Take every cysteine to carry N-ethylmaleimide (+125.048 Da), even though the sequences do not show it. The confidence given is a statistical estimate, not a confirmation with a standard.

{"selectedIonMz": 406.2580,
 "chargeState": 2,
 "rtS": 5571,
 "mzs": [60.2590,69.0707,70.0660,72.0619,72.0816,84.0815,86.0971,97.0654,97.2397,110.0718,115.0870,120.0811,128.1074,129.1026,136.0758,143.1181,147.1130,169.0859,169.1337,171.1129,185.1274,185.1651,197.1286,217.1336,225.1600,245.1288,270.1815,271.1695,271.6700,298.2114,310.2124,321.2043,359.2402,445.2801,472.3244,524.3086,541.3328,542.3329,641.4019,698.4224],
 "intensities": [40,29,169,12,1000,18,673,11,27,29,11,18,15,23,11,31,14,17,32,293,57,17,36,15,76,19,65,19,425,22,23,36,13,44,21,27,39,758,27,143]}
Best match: IGVPFIR[Label:13C(6)15N(4)], probability 99%
Modifications: a heavy SILAC label on R7
Theoretical neutral mass: 810.4991 Da
Bonds covered: 6 of 6
Source protein: Luciferin 4-monooxygenase (Dmel\CG6178, Q9VCC6)
Location: 330-336
Assignments: P immonium 70.0660, V immonium 72.0816, L/I immonium 86.0971, F immonium 120.0811, a2 143.1181, VP-28 internal 169.1337, b2 171.1129, y1 185.1274, VP internal 197.1286, PF-28 internal 217.1336, PF internal 245.1288, b3 270.1815, y4^2 271.6700, y2 298.2114, y5^2 321.2043, y3 445.2801, y4 542.3329, y5 641.4019, y6 698.4224

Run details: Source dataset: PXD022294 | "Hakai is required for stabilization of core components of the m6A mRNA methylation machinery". Organism: Drosophila melanogaster. Experimental condition: strain: S2R+; material: cells; silac mix: Hakai knockdown (heavy) vs lacZ control knockdown (light), forward. The protein sample was treated with trypsin for digestion. Peptides were fragmented with HCD and the spectra were recorded on Q Exactive Plus.